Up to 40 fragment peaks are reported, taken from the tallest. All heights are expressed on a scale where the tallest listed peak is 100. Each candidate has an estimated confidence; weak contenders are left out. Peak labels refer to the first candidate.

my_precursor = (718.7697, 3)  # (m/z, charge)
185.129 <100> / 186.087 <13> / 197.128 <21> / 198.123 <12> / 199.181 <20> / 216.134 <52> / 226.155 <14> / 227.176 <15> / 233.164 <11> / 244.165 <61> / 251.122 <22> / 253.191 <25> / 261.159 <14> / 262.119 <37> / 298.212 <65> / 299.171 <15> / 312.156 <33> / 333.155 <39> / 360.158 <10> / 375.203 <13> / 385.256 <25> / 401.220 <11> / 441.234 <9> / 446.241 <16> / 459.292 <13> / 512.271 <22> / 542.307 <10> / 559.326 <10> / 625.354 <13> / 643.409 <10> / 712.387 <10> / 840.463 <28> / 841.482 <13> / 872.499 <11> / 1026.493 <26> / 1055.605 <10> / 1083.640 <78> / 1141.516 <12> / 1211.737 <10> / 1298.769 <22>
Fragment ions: 244.165 (y2), 459.292 (y4), 643.409 (y6), 1083.640 (y10), 1211.737 (y11), 1298.769 (y12), 872.499 (y16²⁺), 185.129 (b2), 298.212 (b3), 226.155 (y2-H2O), 299.171 (internal NAL), 333.155 (internal FNA), 375.203 (internal LFN), 441.234 (internal PTLE), 446.241 (internal LFNA), 512.271 (internal PTLEA), 625.354 (internal PTLEAL)
Candidate: LALLFNALSKPTLEALSKPK
Match confidence: very likely
Mods: none
Theoretical neutral mass: 2153.2824 Da
Error: +2.3 ppm
Share of listed intensity explained: 54%
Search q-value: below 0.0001
From protein: Gim5A protein (LMXM_34_3700, E9B6P8)
Taxon: Leishmania mexicana
Precursor neutral mass: 2153.287 Da
Residues whose order the peaks leave open: L1-A2, F5-L8, P11-E14, A15-L16, S17-K18, P19-K20

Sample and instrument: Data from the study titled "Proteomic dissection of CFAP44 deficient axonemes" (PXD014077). Sample origin: Leishmania mexicana MHOM/GT/2001/U1103. The study asks how loss of the axonemal protein CFAP44 changes the protein composition of the Leishmania mexicana flagellar axoneme. Flagellar skeletons were purified from CFAP44 knockout promastigotes and the parental Cas9 T7 line and compared by label-free quantitative proteomics. Recorded for this sample: strain: MHOM/GT/2001/U1103 Cas9 T7; material: flagellar skeletons (axonemes) of promastigotes; genotype: parental (Cas9 T7); extract: detergent- and salt-insoluble flagellar skeleton fraction. Digest: trypsin. Run on Q Exactive, fragmented with HCD.